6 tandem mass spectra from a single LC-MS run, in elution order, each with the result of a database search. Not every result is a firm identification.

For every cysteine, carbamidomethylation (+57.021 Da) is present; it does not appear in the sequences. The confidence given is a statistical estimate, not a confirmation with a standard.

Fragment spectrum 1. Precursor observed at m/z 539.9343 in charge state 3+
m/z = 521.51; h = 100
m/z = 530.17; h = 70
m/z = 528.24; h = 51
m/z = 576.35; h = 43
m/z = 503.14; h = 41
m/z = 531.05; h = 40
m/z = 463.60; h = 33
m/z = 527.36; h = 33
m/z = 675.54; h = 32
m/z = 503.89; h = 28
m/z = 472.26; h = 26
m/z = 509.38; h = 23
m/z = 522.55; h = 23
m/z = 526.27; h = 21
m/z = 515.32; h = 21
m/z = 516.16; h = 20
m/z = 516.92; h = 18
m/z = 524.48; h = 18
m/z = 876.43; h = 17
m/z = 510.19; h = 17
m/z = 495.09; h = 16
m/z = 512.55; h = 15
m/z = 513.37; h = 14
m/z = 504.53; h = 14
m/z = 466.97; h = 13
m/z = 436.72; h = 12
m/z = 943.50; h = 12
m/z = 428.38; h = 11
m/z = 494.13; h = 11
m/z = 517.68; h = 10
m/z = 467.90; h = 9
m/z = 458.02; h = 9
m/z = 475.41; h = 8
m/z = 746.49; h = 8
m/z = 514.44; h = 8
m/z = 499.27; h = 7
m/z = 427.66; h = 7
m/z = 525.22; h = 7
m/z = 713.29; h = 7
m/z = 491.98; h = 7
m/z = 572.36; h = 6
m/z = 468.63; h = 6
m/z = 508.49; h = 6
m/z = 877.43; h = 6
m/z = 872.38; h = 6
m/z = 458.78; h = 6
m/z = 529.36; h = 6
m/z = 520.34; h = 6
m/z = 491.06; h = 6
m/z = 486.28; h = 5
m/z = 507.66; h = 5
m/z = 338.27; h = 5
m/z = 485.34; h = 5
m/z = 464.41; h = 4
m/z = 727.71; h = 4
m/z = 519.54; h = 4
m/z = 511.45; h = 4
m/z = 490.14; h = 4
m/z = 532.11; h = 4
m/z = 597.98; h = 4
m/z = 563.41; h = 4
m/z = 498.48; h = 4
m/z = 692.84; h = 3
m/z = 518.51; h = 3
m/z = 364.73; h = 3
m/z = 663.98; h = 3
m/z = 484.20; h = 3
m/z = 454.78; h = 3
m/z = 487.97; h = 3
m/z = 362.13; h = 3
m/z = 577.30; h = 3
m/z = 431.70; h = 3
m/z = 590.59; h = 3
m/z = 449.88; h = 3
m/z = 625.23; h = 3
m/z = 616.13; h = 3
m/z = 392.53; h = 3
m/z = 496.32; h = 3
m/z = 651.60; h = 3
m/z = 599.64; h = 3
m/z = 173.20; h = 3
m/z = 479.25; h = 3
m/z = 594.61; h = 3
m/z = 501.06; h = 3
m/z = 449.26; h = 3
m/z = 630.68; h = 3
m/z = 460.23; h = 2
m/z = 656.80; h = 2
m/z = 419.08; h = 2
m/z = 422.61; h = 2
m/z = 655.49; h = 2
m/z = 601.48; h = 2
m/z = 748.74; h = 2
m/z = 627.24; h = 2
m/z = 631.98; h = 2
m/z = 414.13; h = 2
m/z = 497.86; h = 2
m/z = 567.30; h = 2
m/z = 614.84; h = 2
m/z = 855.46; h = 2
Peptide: QEHEYNAAVTIQSK
Match confidence: 99%
Runners-up: none found
Chemical formula: C69H108N20O25
Source protein: Myosin-2 (MYO2, P19524)
Peak identities:
- 521.51: b9 2+
- 576.35: y5
- 463.60: b8-H2O 2+
- 675.54: y6
- 472.26: b8 2+
- 524.48: b4
- 436.72: b7 2+
- 943.50: b8
- 475.41: y4
- 746.49: y7
- 872.38: b7
- 577.30: y5 iso1

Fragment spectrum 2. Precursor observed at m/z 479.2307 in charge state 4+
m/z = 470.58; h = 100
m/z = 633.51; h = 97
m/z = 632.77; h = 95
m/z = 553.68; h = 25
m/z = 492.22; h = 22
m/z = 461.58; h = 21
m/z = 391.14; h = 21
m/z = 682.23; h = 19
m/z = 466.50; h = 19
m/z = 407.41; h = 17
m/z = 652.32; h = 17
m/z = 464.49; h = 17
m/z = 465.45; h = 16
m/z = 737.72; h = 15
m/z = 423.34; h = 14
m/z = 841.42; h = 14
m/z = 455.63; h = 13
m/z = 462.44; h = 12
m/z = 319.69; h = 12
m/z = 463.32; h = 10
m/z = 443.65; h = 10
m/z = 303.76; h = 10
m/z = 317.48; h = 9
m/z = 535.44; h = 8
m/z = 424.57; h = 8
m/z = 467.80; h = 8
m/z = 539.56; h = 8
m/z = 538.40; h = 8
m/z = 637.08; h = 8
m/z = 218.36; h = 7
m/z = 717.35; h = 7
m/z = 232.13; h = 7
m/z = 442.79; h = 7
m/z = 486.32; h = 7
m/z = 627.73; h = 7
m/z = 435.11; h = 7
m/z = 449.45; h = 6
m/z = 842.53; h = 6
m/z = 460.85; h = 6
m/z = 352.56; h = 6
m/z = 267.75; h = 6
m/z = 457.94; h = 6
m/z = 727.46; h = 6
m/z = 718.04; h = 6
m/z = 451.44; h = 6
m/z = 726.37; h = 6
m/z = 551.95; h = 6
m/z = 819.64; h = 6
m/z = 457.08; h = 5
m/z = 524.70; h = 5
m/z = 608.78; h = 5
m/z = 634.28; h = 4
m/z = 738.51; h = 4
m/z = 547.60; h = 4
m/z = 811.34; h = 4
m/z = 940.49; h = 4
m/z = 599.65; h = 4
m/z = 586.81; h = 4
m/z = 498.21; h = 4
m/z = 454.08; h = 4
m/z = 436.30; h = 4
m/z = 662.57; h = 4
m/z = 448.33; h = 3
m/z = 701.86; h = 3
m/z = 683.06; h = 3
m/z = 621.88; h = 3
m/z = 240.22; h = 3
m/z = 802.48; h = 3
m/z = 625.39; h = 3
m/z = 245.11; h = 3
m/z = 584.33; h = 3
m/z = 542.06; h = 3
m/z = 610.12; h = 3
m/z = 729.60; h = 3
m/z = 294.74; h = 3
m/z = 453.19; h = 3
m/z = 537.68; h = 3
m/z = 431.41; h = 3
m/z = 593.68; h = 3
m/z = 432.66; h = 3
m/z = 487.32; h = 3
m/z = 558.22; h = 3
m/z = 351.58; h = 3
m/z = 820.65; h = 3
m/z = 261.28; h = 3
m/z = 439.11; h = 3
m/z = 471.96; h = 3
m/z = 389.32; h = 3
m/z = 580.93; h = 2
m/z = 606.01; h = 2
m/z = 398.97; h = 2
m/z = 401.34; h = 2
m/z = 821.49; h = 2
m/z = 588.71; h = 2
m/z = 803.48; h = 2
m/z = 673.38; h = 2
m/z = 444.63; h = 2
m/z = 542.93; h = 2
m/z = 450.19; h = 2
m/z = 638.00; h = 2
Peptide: QQSHAVSVHVDTSDFEK
Match confidence: 99%
Runners-up: none found
Chemical formula: C81H124N24O30
Source protein: Cystathionine beta-lyase (STR3, P53101)
Peak identities:
- 470.58: y8 2+
- 633.51: b6-H2O
- 632.77: y11 2+
- 682.23: y12 2+
- 423.34: y3
- 841.42: y7
- 539.56: y9 2+
- 538.40: y4
- 842.53: y7 iso1
- 726.37: y6
- 940.49: y8
- 625.39: y5

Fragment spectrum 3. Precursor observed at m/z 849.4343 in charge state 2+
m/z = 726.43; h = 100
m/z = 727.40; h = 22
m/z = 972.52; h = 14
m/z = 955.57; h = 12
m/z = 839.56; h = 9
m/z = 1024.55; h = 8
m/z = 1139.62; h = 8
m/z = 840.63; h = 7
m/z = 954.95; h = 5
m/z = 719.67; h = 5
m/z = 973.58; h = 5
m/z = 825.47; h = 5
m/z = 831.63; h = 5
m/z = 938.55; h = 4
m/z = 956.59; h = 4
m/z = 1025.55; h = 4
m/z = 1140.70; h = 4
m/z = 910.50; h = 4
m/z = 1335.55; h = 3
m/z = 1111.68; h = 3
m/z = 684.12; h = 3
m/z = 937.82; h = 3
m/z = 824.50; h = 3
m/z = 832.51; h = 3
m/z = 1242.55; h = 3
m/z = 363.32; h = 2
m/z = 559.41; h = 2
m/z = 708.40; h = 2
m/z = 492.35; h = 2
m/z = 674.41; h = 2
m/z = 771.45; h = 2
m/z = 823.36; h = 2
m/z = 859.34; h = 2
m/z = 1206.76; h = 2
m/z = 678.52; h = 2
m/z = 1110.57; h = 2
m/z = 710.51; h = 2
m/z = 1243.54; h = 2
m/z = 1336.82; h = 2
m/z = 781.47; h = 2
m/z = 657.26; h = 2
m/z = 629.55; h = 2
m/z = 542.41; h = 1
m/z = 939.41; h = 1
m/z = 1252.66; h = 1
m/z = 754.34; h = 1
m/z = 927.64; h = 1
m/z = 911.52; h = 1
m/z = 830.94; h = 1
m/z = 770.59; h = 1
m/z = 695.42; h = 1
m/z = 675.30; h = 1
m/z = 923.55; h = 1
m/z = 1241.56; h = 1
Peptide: FIANIDNAIPHESTR
Match confidence: 99%
Runners-up: none found
Chemical formula: C74H116N22O24
Source protein: Nuclear cap-binding protein complex subunit 1 (STO1, P34160)
Peak identities:
- 726.43: y6
- 727.40: y6 iso1
- 972.52: b9
- 955.57: b9-NH3
- 839.56: y7
- 1024.55: y9
- 1139.62: y10
- 973.58: b9 iso1
- 956.59: b9-NH3 iso1
- 1025.55: y9 iso1
- 1140.70: y10 iso1
- 910.50: y8
- 363.32: y3
- 559.41: b5
- 708.40: y6-H2O
- 492.35: y4
- 674.41: b6
- 911.52: y8 iso1
- 675.30: b6 iso1

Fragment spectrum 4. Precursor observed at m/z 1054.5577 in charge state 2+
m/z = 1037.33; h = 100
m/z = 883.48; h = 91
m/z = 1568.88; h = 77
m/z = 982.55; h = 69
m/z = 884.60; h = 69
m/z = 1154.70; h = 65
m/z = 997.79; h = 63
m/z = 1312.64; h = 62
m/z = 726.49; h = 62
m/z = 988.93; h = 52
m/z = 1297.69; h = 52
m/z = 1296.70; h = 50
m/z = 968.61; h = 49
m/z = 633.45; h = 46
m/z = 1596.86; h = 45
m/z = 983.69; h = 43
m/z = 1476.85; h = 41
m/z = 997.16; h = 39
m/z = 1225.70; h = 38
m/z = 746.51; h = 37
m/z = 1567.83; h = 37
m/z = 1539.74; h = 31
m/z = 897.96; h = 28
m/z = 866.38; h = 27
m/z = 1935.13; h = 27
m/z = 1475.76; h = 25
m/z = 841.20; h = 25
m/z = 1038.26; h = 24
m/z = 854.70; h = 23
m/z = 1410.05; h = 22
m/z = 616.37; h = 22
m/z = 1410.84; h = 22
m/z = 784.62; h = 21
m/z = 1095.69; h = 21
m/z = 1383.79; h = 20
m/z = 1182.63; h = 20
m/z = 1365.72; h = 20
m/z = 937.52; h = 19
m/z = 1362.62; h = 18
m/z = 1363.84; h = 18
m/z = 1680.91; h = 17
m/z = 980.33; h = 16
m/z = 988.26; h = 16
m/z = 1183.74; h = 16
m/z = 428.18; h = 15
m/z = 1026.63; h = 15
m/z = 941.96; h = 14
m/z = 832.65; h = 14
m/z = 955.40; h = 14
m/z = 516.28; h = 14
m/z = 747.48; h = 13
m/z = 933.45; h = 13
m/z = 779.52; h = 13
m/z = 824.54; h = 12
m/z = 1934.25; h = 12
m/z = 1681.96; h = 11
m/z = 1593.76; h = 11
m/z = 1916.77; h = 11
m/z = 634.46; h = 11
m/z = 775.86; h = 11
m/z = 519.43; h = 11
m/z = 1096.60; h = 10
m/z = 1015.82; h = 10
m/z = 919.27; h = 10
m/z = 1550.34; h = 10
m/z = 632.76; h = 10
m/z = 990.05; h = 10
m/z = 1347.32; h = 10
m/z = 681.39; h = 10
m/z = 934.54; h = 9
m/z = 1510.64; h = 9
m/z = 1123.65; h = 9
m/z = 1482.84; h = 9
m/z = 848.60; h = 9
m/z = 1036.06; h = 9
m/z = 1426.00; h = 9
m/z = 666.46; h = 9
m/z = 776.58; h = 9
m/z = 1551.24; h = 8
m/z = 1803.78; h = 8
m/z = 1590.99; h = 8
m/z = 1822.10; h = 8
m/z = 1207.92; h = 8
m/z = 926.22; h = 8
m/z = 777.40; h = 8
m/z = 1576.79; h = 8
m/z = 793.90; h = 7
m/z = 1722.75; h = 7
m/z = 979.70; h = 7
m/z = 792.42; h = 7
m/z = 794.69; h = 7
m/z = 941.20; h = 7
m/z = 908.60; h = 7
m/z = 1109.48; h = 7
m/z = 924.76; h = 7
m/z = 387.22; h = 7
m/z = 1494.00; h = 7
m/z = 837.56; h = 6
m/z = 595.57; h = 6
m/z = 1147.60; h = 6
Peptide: DQALIGTINSIVHINSQER
Match confidence: 99%
Runners-up: none found
Chemical formula: C89H150N28O31
Source protein: NAD-dependent histone deacetylase SIR2 (SIR2, P06700)
Peak identities:
- 883.48: y7
- 982.55: y8
- 1296.70: y11
- 633.45: y5
- 983.69: y8 iso1
- 997.16: y18 2+
- 1225.70: b12
- 746.51: y6
- 1567.83: y14
- 866.38: y7-NH3
- 1475.76: b14
- 841.20: y15 2+
- 616.37: y5-NH3
- 784.62: y14 2+ or a8
- 1095.69: y9
- 1182.63: y10
- 1680.91: y15
- 988.26: y18-H2O 2+
- 1183.74: y10 iso1
- 428.18: b4
- 747.48: y6 iso1
- 1681.96: y15 iso1
- 634.46: y5 iso1
- 519.43: y4
- 1096.60: y9 iso1
- 681.39: b7-H2O
- 908.60: b9-H2O
- 1109.48: b11-NH3

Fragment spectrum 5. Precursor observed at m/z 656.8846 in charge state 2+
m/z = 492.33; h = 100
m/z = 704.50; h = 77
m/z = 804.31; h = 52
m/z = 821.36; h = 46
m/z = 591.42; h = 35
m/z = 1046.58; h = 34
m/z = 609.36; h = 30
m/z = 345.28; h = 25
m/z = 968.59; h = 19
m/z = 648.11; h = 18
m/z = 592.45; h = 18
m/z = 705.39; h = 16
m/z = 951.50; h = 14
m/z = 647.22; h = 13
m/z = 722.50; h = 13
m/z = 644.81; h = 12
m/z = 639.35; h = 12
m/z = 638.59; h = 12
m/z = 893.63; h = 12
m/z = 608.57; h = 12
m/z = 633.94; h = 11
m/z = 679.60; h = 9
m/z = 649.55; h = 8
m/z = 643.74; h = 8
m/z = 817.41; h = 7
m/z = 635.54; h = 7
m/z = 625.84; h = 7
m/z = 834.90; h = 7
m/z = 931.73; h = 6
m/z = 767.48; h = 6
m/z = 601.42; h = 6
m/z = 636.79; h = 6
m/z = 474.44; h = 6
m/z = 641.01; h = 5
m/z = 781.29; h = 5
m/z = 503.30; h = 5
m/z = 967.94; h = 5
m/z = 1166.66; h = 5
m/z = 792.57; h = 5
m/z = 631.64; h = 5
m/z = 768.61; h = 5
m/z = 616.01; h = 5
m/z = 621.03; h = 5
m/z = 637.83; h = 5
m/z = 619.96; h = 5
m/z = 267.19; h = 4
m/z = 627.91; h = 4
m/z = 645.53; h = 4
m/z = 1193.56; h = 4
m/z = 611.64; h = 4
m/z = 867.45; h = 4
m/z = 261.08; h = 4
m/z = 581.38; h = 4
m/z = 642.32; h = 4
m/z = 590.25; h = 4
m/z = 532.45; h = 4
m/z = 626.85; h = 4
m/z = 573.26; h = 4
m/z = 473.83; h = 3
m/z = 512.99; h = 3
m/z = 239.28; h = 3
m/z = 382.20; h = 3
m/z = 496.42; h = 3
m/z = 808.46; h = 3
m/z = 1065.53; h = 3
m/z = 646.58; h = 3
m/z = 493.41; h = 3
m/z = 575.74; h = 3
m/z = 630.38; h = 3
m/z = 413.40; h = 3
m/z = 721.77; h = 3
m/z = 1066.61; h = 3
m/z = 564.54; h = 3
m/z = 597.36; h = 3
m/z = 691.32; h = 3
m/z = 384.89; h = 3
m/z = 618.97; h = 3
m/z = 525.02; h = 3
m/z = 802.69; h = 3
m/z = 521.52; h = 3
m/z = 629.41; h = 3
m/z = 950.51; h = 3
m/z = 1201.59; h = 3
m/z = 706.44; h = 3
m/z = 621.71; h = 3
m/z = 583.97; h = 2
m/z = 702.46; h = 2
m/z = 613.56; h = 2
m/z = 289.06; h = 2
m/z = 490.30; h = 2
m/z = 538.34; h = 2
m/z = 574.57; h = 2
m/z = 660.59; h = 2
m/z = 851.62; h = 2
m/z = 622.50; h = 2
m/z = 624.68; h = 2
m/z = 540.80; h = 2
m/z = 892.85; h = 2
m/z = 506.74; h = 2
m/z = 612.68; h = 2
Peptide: no confident match

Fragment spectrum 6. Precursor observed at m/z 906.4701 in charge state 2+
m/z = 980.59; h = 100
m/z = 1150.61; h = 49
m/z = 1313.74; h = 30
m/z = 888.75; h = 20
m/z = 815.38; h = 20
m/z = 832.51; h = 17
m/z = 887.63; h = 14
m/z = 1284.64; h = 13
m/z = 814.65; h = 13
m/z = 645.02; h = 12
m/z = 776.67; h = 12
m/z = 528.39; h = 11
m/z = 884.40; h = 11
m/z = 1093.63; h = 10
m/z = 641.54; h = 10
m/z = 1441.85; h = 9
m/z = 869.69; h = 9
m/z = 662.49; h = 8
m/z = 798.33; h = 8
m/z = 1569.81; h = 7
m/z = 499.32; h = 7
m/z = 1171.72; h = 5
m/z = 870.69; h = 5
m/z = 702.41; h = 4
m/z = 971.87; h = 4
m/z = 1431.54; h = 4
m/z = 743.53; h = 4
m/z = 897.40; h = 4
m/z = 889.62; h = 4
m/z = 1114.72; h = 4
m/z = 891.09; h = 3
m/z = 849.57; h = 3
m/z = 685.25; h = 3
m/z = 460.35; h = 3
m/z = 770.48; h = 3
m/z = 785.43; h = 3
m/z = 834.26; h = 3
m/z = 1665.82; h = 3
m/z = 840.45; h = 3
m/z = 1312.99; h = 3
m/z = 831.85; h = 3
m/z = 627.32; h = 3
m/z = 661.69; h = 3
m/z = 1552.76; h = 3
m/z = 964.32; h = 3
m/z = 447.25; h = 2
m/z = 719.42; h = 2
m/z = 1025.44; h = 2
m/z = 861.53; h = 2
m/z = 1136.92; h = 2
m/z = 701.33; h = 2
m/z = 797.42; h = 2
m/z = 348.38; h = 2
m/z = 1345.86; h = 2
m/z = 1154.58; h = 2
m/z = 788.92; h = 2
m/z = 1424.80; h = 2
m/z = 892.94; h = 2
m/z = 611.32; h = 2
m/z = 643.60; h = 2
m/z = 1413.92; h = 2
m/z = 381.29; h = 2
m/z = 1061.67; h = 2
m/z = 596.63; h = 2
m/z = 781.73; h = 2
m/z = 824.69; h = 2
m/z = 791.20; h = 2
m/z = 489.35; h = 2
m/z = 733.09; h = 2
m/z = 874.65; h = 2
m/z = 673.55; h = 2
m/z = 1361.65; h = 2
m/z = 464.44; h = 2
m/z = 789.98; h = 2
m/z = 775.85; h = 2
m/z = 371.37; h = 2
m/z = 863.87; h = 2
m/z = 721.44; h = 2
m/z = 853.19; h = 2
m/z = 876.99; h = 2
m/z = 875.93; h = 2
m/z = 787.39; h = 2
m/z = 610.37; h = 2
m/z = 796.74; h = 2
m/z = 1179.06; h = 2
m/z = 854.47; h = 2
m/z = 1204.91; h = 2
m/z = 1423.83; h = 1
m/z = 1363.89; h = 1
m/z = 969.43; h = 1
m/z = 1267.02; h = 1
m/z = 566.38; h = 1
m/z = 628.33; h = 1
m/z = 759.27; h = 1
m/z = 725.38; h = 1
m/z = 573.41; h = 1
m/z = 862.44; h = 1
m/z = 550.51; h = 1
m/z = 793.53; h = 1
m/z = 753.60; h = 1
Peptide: NQQQYGLPLEIFSFK
Match confidence: 99%
Runners-up: none found
Chemical formula: C85H126N20O24
Source protein: Cytoplasmic tRNA 2-thiolation protein 1 (NCS6, P53088)
Peak identities:
- 980.59: y8
- 1150.61: y10
- 1313.74: y11
- 815.38: b7-NH3
- 832.51: b7
- 1284.64: b11
- 814.65: b7-H2O
- 776.67: y13-H2O 2+
- 528.39: y4
- 1093.63: y9
- 641.54: y5
- 1441.85: y12
- 662.49: b5
- 1569.81: y13
- 499.32: b4
- 1171.72: b10
- 702.41: b6-NH3
- 849.57: y14 2+
- 770.48: y6
- 1665.82: b14
- 719.42: b6
- 1025.44: b9-NH3
- 701.33: b6-H2O
- 1154.58: b10-NH3
- 1424.80: y12-NH3
- 1413.92: b12-H2O
- 381.29: y3

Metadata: Taxon: Saccharomyces cerevisiae. The study seeks yeast proteins whose older copies are preferentially retained by mother cells at division, which may contribute to replicative aging. Virgin G1 cells were grown through one synchronized cycle while newly synthesized proteins were labelled with stable-isotope amino acids; mother and daughter cells were then separated and their proteomes analysed in three datasets, each fractionated. Cleavage enzyme: trypsin. Acquisition instrument: LTQ Orbitrap. Low-resolution MS/MS; allow 0.5 m/z on fragment masses.